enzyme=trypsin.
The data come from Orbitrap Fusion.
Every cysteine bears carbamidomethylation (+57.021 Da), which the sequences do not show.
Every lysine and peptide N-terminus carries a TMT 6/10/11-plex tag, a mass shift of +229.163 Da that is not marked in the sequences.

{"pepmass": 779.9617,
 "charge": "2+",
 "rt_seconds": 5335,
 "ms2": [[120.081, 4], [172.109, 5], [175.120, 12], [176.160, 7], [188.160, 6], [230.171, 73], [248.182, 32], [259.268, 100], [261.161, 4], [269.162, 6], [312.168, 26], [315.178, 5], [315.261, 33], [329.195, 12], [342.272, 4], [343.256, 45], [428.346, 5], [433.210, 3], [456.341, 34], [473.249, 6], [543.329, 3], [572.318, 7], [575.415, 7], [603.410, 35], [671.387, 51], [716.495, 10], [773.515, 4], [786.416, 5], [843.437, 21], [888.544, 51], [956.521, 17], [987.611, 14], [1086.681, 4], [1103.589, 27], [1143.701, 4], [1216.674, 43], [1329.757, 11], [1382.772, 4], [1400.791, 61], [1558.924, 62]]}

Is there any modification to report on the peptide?
Nope.

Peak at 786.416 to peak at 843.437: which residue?
Here the gap is 57.021, a match for glycine (G) with its residue mass of 57.021.

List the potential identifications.
1. ILFIGDVVGSPGR (99%)

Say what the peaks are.
- y(1), 175.120
- y(3), 329.195
- y(5), 473.249
- y(6), 572.318
- y(7), 671.387
- y(8), 786.416
- y(9), 843.437
- y(10), 956.521
- y(11), 1103.589
- y(12), 1216.674
- b(1), 343.256
- b(2), 456.341
- b(3), 603.410
- b(4), 716.495
- b(5), 773.515
- b(6), 888.544
- b(7), 987.611
- b(8), 1086.681
- b(9), 1143.701
- y(3)-NH3, 312.168
- a(1), 315.261
- a(2), 428.346
- a(3), 575.415
- p, 1558.924
- int(LF), 261.161
- int(FIGD), 433.210
- imm(F), 120.081
- whole tag, 230.171

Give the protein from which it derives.
2',3'-cyclic-nucleotide 2'-phosphodiesterase (ymdB, O31775), residues 3 to 15.

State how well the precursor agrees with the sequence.
Expected m/z 779.9614; deviation +0.4 ppm.